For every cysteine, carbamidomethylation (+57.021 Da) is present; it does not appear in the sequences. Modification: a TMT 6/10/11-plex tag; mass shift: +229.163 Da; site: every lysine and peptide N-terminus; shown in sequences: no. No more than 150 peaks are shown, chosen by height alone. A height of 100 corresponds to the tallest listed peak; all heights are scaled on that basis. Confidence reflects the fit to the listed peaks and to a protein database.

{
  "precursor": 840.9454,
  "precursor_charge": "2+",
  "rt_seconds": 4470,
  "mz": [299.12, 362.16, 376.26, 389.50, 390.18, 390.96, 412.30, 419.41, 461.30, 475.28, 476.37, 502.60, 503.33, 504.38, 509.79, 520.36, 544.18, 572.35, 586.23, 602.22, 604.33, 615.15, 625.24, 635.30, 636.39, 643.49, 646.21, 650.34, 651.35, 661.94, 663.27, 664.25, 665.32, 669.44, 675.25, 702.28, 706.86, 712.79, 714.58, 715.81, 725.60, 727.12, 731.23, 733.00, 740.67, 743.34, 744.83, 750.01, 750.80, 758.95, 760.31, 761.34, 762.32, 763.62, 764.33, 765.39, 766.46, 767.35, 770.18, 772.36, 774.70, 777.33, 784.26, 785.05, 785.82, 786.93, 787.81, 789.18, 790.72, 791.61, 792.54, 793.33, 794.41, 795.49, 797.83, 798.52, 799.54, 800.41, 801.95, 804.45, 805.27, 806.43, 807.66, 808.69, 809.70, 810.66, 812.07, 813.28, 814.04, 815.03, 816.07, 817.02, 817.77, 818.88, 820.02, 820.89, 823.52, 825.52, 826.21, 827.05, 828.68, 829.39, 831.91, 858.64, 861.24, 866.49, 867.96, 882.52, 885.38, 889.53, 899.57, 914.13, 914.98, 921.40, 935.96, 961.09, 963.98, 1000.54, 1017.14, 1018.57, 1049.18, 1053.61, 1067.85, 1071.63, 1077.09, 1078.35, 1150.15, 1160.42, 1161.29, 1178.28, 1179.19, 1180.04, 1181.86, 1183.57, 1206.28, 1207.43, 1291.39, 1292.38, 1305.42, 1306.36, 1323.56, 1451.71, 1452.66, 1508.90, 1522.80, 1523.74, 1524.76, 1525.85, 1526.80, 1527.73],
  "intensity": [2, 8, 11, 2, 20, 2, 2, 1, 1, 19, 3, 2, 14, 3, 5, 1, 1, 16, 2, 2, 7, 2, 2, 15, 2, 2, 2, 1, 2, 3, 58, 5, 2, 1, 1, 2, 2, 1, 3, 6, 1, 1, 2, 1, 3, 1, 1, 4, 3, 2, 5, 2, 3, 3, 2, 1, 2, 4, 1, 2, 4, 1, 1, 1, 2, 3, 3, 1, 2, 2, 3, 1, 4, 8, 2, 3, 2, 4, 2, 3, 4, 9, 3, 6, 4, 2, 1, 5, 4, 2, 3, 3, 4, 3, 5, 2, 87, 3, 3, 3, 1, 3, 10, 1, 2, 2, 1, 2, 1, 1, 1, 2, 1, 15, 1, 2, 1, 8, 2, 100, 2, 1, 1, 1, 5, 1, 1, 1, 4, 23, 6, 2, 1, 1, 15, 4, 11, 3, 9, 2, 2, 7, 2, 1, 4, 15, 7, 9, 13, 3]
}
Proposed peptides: {"CICPPGYEVK": "99%"}
Modifications: only the fixed ones; Formula: C69[13C]8H123N15[15N]2O20S2; Calculated mass: 1679.8781 Da; Mass error: -1.1 ppm; Protein match: Fibrillin-2 (FBN2, P35556); Neutral mass: 1679.876 Da; Residues whose order the peaks leave open: P5-G6
Interpreted peaks: 362.16 a1+, 376.26 y1+, 390.18 b1+, 475.28 y2+ or a2+, 503.33 b2+, 504.38 b2+ isotope, 604.33 y3+, 635.30 a3+, 663.27 b3+, 664.25 b3+ isotope, 760.31 b4+, 761.34 b4+ isotope, 767.35 y4+, 806.43 y5-H2O+, 829.39 a5+, 831.91 parent-H2O++, 921.40 y6+, 1000.54 y7-H2O+, 1018.57 y7+, 1206.28 b8+, 1207.43 b8+ isotope, 1291.39 y9+, 1292.38 y9+ isotope, 1305.42 b9+, 1306.36 b9+ isotope

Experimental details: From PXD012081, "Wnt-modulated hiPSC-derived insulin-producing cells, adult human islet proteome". Origin (species): Homo sapiens. Experimental condition: run type: fraction series; material: hiPSC-derived pancreatic endocrine cells and adult pancreatic islets (mixed in TMT pool); extract: basic pH reversed-phase peptide fraction. The protein sample was treated with trypsin for digestion. The spectra come from Orbitrap Fusion, and fragmentation was by CID. Low-resolution MS/MS; allow 0.5 m/z on fragment masses.